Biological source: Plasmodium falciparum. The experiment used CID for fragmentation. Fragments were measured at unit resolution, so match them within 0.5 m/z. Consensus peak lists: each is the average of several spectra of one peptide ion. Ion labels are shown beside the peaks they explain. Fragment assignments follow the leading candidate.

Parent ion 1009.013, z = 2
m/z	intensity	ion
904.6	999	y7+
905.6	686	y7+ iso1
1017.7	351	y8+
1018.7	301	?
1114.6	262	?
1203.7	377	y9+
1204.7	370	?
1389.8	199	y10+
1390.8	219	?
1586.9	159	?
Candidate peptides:
1. TSNEPVWWLPIINEYR, probability 90%
Modified residues: none; Formula: C95H137N23O26; Share of listed intensity explained: 67%; Protein: Leucine aminopeptidase (LAP, Q8IL11); Residues: 519-534; Protein's organism: Plasmodium falciparum